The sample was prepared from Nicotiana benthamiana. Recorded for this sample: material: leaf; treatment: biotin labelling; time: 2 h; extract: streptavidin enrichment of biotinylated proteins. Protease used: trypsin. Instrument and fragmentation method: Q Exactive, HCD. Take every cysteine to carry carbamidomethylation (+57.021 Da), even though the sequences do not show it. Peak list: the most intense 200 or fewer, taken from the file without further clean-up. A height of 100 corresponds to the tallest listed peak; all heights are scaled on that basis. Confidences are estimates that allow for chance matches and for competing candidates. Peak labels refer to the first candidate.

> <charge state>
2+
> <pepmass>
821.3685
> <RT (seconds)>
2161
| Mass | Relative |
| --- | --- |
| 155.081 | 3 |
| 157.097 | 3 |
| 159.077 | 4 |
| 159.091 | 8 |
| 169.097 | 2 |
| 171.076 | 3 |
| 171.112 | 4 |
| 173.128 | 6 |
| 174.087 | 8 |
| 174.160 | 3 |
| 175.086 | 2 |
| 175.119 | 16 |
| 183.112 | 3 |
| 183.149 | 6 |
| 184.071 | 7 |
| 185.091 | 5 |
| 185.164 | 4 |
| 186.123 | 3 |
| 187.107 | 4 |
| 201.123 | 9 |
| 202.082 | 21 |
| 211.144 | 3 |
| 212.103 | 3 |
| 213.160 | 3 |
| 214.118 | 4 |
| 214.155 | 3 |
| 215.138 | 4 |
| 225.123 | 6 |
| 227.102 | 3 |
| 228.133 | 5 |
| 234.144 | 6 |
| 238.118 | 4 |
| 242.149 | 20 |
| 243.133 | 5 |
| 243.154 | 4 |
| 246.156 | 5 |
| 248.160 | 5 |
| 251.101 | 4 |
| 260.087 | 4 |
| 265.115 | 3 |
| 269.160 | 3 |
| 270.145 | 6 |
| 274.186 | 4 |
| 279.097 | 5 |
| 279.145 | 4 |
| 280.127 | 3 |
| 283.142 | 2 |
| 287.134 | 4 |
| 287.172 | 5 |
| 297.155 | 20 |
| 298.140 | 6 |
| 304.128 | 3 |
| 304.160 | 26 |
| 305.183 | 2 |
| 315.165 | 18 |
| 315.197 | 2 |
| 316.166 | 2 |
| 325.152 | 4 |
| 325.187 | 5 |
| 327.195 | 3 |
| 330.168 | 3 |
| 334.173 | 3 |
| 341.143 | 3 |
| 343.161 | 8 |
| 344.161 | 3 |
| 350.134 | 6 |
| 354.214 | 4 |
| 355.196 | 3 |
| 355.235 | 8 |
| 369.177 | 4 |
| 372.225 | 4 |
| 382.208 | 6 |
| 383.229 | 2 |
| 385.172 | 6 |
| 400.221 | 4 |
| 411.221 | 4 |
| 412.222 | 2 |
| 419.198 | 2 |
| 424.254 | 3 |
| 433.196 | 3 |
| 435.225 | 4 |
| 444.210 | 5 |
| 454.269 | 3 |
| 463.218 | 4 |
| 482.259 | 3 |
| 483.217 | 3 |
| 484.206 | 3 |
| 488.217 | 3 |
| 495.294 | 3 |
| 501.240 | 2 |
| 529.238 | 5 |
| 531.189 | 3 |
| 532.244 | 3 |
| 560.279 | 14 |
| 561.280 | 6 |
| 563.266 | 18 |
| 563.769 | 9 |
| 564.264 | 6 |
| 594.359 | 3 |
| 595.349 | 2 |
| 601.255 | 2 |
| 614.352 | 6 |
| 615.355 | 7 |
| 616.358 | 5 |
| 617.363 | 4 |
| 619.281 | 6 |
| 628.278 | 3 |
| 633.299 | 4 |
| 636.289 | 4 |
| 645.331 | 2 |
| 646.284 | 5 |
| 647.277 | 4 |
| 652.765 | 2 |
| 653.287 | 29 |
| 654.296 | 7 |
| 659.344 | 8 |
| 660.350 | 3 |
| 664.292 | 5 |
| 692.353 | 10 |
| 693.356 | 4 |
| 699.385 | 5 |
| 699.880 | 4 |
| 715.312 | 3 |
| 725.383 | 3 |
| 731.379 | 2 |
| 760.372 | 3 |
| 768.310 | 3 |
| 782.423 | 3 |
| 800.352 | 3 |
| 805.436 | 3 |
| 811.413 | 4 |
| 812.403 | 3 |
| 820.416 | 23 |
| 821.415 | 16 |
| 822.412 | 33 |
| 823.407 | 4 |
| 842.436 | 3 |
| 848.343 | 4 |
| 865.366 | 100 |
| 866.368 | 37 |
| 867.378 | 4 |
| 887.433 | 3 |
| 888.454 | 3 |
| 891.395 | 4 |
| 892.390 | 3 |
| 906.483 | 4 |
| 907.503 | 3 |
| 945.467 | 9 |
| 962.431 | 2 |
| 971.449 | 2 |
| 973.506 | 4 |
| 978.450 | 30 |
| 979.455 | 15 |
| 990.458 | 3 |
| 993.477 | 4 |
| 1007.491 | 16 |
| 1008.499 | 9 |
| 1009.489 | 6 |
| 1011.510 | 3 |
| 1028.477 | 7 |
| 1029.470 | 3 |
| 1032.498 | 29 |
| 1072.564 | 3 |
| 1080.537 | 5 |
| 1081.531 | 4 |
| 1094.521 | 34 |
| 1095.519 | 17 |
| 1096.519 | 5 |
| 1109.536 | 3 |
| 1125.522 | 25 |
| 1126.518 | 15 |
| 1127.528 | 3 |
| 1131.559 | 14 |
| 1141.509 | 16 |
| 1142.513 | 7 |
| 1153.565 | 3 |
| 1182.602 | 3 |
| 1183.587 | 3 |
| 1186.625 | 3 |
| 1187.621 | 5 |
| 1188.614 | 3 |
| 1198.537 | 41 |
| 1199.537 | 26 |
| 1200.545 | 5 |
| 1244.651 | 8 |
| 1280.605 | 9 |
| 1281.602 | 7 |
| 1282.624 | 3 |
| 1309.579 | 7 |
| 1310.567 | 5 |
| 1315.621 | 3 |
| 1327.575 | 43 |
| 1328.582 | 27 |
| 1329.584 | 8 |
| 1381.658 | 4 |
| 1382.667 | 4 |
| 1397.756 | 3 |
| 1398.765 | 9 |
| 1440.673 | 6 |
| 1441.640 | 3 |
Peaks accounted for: 175.12: y1 +R | 304.16: y2 +E | 653.29: y5 +SFD | 768.31: y6 +D | 865.37: y7 +P | 978.45: y8 +I | 1141.51: y9 +Y | 1198.54: y10 +G | 1327.58: y11 +E | 1440.67: y12 +I | 202.08: b2 +NS | 315.17: b3 +I | 444.21: b4 +E | 664.29: b6 +GY | 287.13: y2-NH3 | 848.34: y7-NH3 | 184.07: b2-H2O | 297.16: b3-H2O | 298.14: b3-NH3 | 483.22: b5-H2O | 484.21: b5-NH3 | 646.28: b6-H2O | 971.45: b9-H2O | 174.09: a2 | 287.17: a3 | 173.13: int. SI-CO | 183.11: int. SI-H2O | 183.15: int. IP-CO | 201.12: int. SI | 211.14: int. IP | 215.14: int. IE-CO | 225.12: int. IE-H2O | 243.13: int. IE | 334.17: int. GYI | 350.13: int. EGY | 463.22: int. IEGY | 316.17: b3 isotope | 654.30: y5 isotope | 866.37: y7 isotope | 867.38: y7 2nd isotope | 979.46: y8 isotope | 1142.51: y9 isotope | 1199.54: y10 isotope | 1200.55: y10 2nd isotope | 1328.58: y11 isotope | 1329.58: y11 2nd isotope
Suggested sequence: NSIEGYIPDSFDER, probability 0.90
Mods: none
Share of listed intensity explained: 42%
Cleavages seen: 10 of 13
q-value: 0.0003
Order not fixed by the main ion series: N1-S2, S10-D12